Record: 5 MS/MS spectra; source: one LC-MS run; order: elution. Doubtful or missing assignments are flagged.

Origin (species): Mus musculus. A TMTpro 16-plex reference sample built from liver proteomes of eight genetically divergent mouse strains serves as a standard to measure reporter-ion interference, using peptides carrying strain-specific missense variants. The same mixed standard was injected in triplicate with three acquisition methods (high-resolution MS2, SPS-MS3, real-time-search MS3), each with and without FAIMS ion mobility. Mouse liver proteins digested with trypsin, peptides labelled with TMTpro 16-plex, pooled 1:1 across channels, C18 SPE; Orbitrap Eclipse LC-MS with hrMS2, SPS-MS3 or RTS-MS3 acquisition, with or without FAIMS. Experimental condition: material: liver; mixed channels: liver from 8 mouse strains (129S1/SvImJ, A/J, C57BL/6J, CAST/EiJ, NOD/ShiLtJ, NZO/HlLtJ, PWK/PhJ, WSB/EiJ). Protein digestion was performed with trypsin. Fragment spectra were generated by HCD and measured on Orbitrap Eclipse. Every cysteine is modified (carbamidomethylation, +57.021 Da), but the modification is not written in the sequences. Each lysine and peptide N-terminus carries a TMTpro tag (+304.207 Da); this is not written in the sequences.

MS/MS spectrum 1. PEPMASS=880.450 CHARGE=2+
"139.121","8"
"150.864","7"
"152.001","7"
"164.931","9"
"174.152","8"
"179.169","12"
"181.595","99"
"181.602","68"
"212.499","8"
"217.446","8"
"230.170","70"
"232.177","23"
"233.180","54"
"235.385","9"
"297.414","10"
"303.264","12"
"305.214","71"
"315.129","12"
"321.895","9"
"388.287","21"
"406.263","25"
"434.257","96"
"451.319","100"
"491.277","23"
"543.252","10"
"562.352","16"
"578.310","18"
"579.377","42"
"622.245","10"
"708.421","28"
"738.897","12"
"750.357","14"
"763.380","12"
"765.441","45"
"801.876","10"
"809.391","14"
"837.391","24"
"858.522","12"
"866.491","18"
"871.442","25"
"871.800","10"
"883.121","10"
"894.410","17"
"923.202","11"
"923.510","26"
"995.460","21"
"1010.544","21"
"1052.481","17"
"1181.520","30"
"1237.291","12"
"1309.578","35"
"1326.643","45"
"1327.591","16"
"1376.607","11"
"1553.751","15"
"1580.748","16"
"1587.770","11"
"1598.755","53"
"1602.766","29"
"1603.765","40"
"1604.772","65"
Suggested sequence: EGSGS(fo)SGTGEQK 80%
Fragment matches: y1 = 451.319 | y2 = 579.377 | y3 = 708.421 | y4 = 765.441 | y5 = 866.491 | y6 = 923.510 | y7 = 1010.544 | y11 = 1326.643 | b1 = 434.257 | b2 = 491.277 | b3 = 578.310 | b5 = 750.357 | b6 = 837.391 | b7 = 894.410 | b8 = 995.460 | b9 = 1052.481 | b10 = 1181.520 | b11 = 1309.578 | y2-NH3 = 562.352 | a1 = 406.263 | a6 = 809.391 | prec-H2O++ = 871.442 | int. GEQ = 315.129 | intact tag = 305.214

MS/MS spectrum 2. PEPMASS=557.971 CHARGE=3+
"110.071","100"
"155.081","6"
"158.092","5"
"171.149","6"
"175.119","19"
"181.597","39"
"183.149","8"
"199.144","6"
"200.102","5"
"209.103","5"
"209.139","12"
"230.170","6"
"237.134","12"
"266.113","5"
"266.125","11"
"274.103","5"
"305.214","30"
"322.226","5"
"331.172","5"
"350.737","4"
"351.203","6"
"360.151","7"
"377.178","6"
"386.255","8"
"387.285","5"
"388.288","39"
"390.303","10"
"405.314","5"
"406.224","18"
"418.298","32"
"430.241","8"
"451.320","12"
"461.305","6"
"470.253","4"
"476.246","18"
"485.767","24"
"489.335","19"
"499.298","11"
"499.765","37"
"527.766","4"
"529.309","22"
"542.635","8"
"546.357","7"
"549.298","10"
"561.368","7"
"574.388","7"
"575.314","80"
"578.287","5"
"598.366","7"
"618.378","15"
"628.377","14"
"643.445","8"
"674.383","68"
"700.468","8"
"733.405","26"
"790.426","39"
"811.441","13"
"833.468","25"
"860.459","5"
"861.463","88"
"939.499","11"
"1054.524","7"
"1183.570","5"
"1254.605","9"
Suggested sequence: LAEDGAHVVVS(fo)SR 45% or LAEDGAHVVVSS(fo)R 45%
Fragment matches, assuming the first: y1 = 175.119 | y3 = 377.178 | y4 = 476.246 | y5 = 575.314 | y6 = 674.383 | y7 = 811.441 | y7++ = 406.224 | y9 = 939.499 | y9++ = 470.253 | y10 = 1054.524 | y10++ = 527.766 | y11 = 1183.570 | y12 = 1254.605 | b1 = 418.298 | b2 = 489.335 | b3 = 618.378 | b4 = 733.405 | b5 = 790.426 | b6 = 861.463 | b7++ = 499.765 | b8++ = 549.298 | y1-NH3 = 158.092 | y3-NH3 = 360.151 | a1 = 390.303 | a6 = 833.468 | int. VV-CO = 171.149 | int. VV = 199.144 | int. AH = 209.103 | int. HV-CO = 209.139 | int. HV = 237.134 | int. GAH = 266.125 | H immonium = 110.071 | intact tag = 305.214

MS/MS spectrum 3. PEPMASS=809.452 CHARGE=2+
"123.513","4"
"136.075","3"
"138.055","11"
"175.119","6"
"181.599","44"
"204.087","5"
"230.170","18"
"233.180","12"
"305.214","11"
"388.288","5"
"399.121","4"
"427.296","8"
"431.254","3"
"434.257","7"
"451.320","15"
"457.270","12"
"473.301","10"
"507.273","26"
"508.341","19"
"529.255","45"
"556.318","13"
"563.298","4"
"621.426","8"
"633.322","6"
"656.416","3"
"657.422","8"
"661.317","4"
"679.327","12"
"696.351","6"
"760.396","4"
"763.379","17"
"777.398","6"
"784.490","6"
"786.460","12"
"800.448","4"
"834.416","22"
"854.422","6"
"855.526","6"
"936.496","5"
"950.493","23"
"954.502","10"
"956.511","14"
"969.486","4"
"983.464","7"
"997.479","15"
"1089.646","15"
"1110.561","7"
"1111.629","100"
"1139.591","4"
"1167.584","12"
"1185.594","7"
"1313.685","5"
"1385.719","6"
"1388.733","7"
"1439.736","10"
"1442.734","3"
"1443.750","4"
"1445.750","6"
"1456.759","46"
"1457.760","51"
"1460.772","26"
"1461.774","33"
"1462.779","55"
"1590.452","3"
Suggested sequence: ET(fo)AEAYLGK 90%
Cleavages seen: 7 of 8
Fragment matches: y1 = 451.320 | y2 = 508.341 | y3 = 621.426 | y4 = 784.490 | y5 = 855.526 | b1 = 434.257 | b2 = 563.298 | b4 = 763.379 | b5 = 834.416 | b6 = 997.479 | b7 = 1110.561 | b8 = 1167.584 | a6 = 969.486 | a8 = 1139.591 | prec-H2O++ = 800.448 | Y immonium = 136.075 | intact tag = 305.214

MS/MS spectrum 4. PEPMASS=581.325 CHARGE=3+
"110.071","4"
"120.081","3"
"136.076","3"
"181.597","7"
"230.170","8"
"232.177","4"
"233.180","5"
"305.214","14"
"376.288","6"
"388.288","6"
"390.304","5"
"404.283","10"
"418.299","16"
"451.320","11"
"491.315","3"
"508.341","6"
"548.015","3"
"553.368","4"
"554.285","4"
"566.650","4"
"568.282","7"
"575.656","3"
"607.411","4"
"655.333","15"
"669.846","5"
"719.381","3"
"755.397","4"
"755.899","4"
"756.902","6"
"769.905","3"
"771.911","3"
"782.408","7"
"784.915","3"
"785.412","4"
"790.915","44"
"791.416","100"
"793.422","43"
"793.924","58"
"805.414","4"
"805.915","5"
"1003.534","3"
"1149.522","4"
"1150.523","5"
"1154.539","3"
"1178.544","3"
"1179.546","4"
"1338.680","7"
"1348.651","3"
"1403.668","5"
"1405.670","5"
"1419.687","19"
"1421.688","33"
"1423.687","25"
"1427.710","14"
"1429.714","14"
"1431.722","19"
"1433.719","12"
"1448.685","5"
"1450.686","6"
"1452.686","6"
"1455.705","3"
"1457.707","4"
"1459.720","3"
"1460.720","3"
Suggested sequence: VSFTGSTEVGK plus a sodium ion in place of a proton (+21.982 Da), site not determined 40%
Fragment matches: y1 = 451.320 | y2 = 508.341 | y3 = 607.411 | y7 = 1003.534 | y10 = 1338.680 | y10++ = 669.846 | b1 = 404.283 | b2 = 491.315 | a1 = 376.288 | F immonium = 120.081 | intact tag = 305.214

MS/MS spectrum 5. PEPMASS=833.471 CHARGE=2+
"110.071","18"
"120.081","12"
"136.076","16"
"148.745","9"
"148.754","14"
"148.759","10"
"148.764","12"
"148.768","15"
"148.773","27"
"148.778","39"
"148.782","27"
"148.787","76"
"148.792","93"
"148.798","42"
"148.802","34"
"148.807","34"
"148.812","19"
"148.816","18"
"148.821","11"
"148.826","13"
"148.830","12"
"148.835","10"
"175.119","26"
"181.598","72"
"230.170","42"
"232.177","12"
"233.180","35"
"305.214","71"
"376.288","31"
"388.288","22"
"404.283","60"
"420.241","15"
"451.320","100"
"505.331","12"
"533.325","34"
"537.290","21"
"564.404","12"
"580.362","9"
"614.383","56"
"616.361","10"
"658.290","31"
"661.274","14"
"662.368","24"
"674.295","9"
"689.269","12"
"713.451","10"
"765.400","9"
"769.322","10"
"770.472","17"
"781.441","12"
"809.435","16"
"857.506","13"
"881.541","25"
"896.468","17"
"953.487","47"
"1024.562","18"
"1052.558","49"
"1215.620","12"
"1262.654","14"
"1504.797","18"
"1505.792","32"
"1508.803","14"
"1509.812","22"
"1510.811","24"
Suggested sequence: VET(fo)FSGVYK 90%
Cleavages seen: 8 of 8
Fragment matches: y1 = 451.320 | y2 = 614.383 | y3 = 713.451 | y4 = 770.472 | y5 = 857.506 | y8 = 1262.654 | b1 = 404.283 | b2 = 533.325 | b3 = 662.368 | b4 = 809.435 | b5 = 896.468 | b6 = 953.487 | b7 = 1052.558 | b8 = 1215.620 | a1 = 376.288 | a2 = 505.331 | a4 = 781.441 | a7 = 1024.562 | F immonium = 120.081 | Y immonium = 136.076 | intact tag = 305.214